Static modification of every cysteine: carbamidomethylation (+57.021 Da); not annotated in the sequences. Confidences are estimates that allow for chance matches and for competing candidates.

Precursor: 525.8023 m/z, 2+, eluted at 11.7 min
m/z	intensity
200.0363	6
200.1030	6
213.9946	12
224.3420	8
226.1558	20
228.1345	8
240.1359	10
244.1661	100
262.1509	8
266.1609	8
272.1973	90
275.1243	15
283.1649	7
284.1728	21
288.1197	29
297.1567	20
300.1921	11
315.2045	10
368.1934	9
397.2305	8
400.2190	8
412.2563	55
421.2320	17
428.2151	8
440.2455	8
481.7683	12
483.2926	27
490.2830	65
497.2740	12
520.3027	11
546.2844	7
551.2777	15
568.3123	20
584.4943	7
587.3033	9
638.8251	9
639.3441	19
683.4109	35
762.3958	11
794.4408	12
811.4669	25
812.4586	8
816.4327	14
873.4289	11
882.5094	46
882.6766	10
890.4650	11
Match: APAQK(lac)APAPK
Est. probability: 0.90
Other possibilities: none close
Formula: C47H79N13O14
Calculated monoisotopic mass: 1049.5869 Da
Share of listed intensity explained: 59%
Cleavages seen: 8 of 9
Protein match: Large ribosomal subunit protein eL14 (RPL14, P50914)
Position in protein: 200-209
Observed mass: 1049.590 Da
What each peak is:
mz,ion
200.1030,int AQ
226.1558,y2-H2O
240.1359,b3
244.1661,y2
297.1567,int PAQ
315.2045,y3
368.1934,b4
400.2190,int AQK(lac)
412.2563,y4
481.7683,y9-NH3(2+)
483.2926,y5
490.2830,y9(2+)
497.2740,int PAQK(lac)
551.2777,b5-NH3
568.3123,b5
639.3441,b6
683.4109,y6
794.4408,y7-NH3
811.4669,y7
882.5094,y8

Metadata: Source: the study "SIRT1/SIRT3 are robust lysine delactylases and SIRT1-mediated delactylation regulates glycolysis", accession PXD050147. The sample analysed here came from Homo sapiens. The sample: strain: HepG2; material: cells; health: hepatoblastoma; genotype: wild type; extract: lysine lactylation peptide enrichment (pan anti-Kla). Enzyme: trypsin. Fragmentation: HCD; instrument: Q Exactive HF.